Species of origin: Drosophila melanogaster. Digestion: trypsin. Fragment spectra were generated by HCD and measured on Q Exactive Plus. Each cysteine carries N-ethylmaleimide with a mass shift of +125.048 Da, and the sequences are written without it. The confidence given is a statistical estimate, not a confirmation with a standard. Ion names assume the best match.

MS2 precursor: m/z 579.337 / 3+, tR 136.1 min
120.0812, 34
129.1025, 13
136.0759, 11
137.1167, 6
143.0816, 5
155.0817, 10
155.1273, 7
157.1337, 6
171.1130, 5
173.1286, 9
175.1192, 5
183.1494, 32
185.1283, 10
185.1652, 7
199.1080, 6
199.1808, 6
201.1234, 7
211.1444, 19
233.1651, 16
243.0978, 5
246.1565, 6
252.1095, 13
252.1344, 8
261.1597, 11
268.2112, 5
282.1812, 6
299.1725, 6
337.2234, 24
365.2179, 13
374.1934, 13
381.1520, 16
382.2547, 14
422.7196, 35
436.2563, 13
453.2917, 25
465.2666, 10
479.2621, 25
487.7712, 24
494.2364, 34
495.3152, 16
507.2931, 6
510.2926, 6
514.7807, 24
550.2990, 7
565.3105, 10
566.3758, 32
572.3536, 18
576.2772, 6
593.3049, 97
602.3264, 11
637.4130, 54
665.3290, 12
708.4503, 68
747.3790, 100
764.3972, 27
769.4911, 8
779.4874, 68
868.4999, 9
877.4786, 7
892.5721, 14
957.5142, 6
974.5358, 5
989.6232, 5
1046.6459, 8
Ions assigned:
* 155.1273 = y1 +K[+8.0142]
* 268.2112 = y2 +L
* 382.2547 = y3 +N
* 453.2917 = y4 +A
* 566.3758 = y5 +I
* 637.4130 = y6 +A
* 708.4503 = y7 +A
* 779.4874 = y8 +A
* 892.5721 = y9 +L
* 989.6232 = y10 +P
* 495.3152 = y10²⁺
* 1046.6459 = y11 +G
* 572.3536 = y12²⁺ +P
* 252.1095 = b2 +NH
* 381.1520 = b3 +E
* 494.2364 = b4 +L
* 593.3049 = b5 +V
* 747.3790 = b7 +PG
* 374.1934 = b7²⁺
* 422.7196 = b8²⁺ +P
* 957.5142 = b9 +L
* 479.2621 = b9²⁺
* 514.7807 = b10²⁺ +A
* 550.2990 = b11²⁺ +A
* 137.1167 = y1-H2O
* 576.2772 = b5-NH3
* 565.3105 = a5
* 868.4999 = p²⁺
* 143.0816 = internal-AA
* 155.0817 = internal-PG
* 157.1337 = internal-LA-CO
* 183.1494 = internal-PL-CO
* 185.1283 = internal-LA
* 211.1444 = internal-PL
* 252.1344 = internal-PGP
* 282.1812 = internal-PLA
* 299.1725 = internal-IAN
* 365.2179 = internal-PGPL
* 436.2563 = internal-PGPLA
* 507.2931 = internal-PGPLAA
Peptide call: NHELVPGPLAAAIANLK[+8.0142]
Estimated confidence: 0.99
Modified residues: a heavy SILAC label on K17
Monoisotopic mass: 1734.9872 Da
Bond coverage: 15 of 16
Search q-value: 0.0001
Order not shown by the fragments: N1-H2